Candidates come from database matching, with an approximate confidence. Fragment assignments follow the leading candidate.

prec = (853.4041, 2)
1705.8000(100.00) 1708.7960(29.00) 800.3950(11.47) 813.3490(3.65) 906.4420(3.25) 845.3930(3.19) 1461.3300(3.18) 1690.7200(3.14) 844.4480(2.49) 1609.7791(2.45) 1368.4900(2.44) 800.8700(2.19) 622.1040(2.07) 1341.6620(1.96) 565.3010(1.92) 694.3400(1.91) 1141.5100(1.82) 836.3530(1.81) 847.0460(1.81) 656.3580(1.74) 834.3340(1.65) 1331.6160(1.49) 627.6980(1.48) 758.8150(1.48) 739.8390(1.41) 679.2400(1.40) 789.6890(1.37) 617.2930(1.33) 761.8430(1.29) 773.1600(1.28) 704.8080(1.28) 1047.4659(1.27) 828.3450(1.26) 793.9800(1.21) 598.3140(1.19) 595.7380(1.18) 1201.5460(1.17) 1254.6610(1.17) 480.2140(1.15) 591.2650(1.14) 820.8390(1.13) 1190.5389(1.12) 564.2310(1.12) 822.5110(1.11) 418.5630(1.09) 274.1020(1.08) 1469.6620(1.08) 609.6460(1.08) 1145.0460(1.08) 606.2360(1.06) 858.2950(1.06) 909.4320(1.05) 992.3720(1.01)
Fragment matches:
800.3950,y8
1141.5100,y11
1469.6620,y14
565.3010,b5
694.3400,b6
906.4420,b8
1705.8000,p
Top candidate: HVQSLEPDPGTPGSER (high)
Mods: none | Theoretical neutral mass: 1704.8067 Da | Error: -7.7 ppm | Intensity explained: 55% | Bond coverage: 4 of 15 | From protein: ADP-ribosylhydrolase ARH3 (ADPRS, Q9NX46) | Protein positions: 54-69

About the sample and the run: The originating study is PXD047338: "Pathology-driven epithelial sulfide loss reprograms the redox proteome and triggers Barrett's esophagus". Species: Homo sapiens. Recorded for this sample: material: esophageal biopsy. Proteins were digested with trypsin. Spectrometer: timsTOF Pro 2.